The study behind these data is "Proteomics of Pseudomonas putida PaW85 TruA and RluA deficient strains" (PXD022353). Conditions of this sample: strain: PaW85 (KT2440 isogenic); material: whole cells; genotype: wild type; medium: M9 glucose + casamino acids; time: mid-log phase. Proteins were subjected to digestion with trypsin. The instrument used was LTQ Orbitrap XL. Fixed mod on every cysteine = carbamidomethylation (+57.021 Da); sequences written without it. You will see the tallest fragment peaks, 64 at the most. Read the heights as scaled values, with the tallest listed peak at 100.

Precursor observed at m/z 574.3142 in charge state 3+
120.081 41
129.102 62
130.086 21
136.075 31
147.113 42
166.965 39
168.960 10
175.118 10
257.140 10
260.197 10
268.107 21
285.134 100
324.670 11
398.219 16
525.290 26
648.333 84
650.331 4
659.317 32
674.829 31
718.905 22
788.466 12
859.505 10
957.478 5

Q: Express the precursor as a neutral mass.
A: 1719.921 Da, where the mass equals 3 times (m/z − 1.00728).

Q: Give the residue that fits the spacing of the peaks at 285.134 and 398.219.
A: Spacing 113.085 -> leucine or isoleucine (L/I), residue mass 113.084.

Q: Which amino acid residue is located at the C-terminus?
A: The residue is lysine (K).

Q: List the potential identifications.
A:
1) FHLAQQHAGMLNILK (firm)

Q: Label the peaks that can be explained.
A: 147.113 y1 | 260.197 y2 | 788.466 y7 | 859.505 y8 | 718.905 y13++ | 525.290 y14+++ | 285.134 b2 | 398.219 b3 | 674.829 b12++ | 129.102 y1-H2O | 130.086 y1-NH3 | 257.140 a2 | 120.081 F immonium